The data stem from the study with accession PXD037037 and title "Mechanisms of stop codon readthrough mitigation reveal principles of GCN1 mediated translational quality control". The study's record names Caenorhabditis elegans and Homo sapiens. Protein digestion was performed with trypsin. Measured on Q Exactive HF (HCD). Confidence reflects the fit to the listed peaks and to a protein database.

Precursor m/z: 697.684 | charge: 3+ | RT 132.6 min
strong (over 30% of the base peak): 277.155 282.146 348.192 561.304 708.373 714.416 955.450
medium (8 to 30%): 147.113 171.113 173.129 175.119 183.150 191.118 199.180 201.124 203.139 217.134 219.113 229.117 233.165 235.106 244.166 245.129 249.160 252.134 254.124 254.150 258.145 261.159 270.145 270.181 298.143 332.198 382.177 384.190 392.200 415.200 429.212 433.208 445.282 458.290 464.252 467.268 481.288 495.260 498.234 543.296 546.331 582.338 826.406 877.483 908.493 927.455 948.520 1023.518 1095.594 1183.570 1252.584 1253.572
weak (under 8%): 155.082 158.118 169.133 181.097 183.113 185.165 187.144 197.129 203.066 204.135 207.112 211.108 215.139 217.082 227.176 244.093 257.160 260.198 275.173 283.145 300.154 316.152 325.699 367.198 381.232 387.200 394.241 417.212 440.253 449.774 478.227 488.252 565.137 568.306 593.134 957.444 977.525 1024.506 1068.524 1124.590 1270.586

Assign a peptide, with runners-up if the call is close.
* NRPLTDEELDSLFPPGYK (confident)

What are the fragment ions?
{"y(1)": 147.113, "y(3)": 367.198, "y(4)": 464.252, "y(5)": 561.304, "y(6)": 708.373, "y(8)": 908.493, "y(9)": 1023.518, "b(4)": 481.288, "b(5)": 582.338, "b(7)": 826.406, "b(8)": 955.450, "b(8)²⁺": 478.227, "b(9)": 1068.524, "b(10)": 1183.570, "b(11)": 1270.586, "b(2)-NH3": 254.124, "b(11)-H2O": 1252.584, "b(11)-NH3": 1253.572, "a(8)": 927.455, "internal PPG": 252.134, "internal LDS-H2O": 298.143, "internal LDS": 316.152, "internal SLF": 348.192, "internal PPGY": 415.200}

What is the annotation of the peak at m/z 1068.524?
That peak, m/z 1068.524, is b(9): the first 9 residues (NRPLTDEEL), charge 1+.

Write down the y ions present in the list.
y1, y3, y4, y5, y6, y8 and y9.

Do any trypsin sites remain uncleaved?
None present.

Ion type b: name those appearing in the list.
b4, b5, b7, b8, b9, b10 and b11.